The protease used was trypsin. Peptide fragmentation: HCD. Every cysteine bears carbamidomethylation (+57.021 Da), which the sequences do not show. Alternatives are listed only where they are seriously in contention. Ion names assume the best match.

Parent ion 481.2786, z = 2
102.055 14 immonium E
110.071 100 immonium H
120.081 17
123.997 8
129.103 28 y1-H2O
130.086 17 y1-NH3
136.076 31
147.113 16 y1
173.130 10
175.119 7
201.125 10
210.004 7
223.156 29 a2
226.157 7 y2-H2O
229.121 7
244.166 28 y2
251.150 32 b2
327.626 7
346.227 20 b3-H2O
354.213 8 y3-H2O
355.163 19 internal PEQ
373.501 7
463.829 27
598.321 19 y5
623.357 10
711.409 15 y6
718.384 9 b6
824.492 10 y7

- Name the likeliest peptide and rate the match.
  HLLPEQPK
Probability correct: 0.99

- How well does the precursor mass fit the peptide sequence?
  m/z calculated: 481.2769. Resulting error: +3.5 ppm.